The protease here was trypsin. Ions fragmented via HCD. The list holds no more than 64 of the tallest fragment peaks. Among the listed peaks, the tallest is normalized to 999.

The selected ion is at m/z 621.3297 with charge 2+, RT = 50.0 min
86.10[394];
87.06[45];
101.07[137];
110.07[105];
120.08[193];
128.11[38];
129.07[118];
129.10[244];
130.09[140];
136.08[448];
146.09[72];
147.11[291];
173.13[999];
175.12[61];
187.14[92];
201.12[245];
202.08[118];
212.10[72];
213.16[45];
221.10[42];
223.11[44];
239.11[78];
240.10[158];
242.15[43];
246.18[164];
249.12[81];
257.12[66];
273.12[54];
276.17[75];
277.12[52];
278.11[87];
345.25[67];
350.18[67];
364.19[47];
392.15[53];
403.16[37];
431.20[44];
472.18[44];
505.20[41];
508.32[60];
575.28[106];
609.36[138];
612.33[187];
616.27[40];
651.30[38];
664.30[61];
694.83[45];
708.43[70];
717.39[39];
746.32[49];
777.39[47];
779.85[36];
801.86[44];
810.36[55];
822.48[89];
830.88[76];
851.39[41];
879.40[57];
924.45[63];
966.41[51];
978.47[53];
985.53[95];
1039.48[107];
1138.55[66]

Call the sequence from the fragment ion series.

Taking the precursor at m/z 621.3297 with its charge of 2+, we get a neutral mass of 1240.645 Da.

y-ion series, C-terminus onward, starting at 19.018 (water plus a proton):
y1 147.11: +128.09 = K
y2 246.18: +99.07 = V
y3 345.25: +99.07 = V
y4 508.32: +163.07 = Y
y5 609.36: +101.04 = T
y6 708.43: +99.07 = V
y8 985.53: +277.10 = tentatively N + Y, order unknown
Subtracting the last y ion from MH+: 256.12 = possibly Q + Q

Putting the steps together: <gap 256.12><gap 277.10>VTYVVK. This is not a full sequence.

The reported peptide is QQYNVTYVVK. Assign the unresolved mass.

256.12 = QQ (calculated 256.117)
277.10 = YN (calculated 277.106)
Total: 1240.645 Da calculated, 1240.645 Da from the precursor.

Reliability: 99%
Peaks accounted for: 87.06 is N immonium, 101.07 is a1, 129.10 is y1-H2O, 130.09 is y1-NH3, 136.08 is Y immonium, 147.11 is y1, 239.11 is b2-H2O, 240.10 is b2-NH3, 246.18 is y2, 257.12 is b2, 345.25 is y3, 364.19 is VTY internal, 403.16 is b3-NH3, 508.32 is y4, 609.36 is y5, 612.33 is precursor-H2O^2, 616.27 is b5-NH3, 708.43 is y6, 879.40 is b7-H2O, 978.47 is b8-H2O, 985.53 is y8
Probably mixed in: FEDFEPSDTR, 2+, precursor 621.77. Ions: 175.12 is y1, 276.17 is y2, 277.12 is b2, 392.15 is b3, 575.28 is y5, 851.39 is y7, 966.41 is y8